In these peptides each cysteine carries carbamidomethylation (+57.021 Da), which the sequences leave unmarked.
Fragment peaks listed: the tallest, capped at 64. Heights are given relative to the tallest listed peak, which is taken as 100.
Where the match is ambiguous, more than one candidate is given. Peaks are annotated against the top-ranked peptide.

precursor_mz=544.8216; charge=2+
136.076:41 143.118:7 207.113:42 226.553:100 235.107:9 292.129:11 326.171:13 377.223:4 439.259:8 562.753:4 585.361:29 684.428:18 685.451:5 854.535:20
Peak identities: 585.361: y5 | 684.428: y6 +V | 854.535: y8 +GI | 235.107: b2 +AY | 292.129: b3 +G | 207.113: a2 | 326.171: int PVE | 136.076: immonium Y
Candidate: AYGIVPVEIK - fairly confident
Elemental formula: C52H85N11O14 | Precursor mass error: +0.8 ppm | Bonds covered: 4 of 9 | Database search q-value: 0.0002 | Protein match: L-aspartate aminotransferase apoenzyme (SAMN02745226_00814, A0A1M7SE38) | Organism: Fervidobacterium gondwanense | Measured neutral mass: 1087.629 Da

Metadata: Organism(s): Fervidobacterium gondwanense DSM 13020. The sample: strain: DSM 13020; genome: CP126501. Digestion: trypsin. Data were collected on Orbitrap Exploris 480.